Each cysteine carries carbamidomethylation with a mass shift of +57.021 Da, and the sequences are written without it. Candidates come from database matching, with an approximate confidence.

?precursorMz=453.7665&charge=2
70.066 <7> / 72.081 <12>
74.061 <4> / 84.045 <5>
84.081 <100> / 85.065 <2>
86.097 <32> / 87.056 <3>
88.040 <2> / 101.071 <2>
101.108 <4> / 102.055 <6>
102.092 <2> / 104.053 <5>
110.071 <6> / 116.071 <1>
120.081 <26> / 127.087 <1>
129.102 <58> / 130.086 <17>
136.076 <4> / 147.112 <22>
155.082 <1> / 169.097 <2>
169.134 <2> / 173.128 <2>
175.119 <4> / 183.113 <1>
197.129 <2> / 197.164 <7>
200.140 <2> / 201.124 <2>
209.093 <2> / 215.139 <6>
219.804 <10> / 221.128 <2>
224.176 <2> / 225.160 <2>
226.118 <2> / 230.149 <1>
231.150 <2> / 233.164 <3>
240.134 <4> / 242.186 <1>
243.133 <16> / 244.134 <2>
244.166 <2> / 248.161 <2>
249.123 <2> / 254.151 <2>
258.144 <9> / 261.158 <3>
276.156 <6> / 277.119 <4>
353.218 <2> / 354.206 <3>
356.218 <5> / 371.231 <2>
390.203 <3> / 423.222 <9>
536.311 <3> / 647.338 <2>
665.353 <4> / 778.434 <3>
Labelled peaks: immonium E-H2O 84.045 | immonium K-NH3 84.081 | immonium L/I 86.097 | a1 101.108 | immonium E 102.055 | immonium F 120.081 | y1-H2O 129.102 | y1-NH3 130.086 | y1 147.112 | b2-H2O 224.176 | b2-NH3 225.160 | b2 242.186 | y2-H2O 258.144 | y2 276.156 | b3-H2O 353.218 | b3-NH3 354.206 | internal LEI 356.218 | b3 371.231 | internal EIF 390.203 | y3 423.222 | y4 536.311 | y5-H2O 647.338 | y5 665.353 | y6 778.434
Likeliest peptide: KLEIFEK
Estimated confidence: 99%
Modifications: none; Elemental formula: C43H71N9O12; Theoretical neutral mass: 905.5222 Da; Precursor error: -4.2 ppm; Share of listed intensity explained: 69%; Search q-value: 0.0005; Source protein: Apoptosis-inducing factor, putative (PF3D7_0720400, Q8IBP8); Protein's organism: Plasmodium falciparum; Neutral mass: 905.518 Da; Order not shown by the fragments: none

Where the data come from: Sampled organism(s): Plasmodium falciparum 3D7. The sample: genotype: episomal PfRbx1-myc expression; treatment: Myc-Trap immunoprecipitation; extract: anti-Myc immunoprecipitate eluate. Protease: trypsin. Mass spectrometer: Q Exactive HF. Fragmentation method: HCD.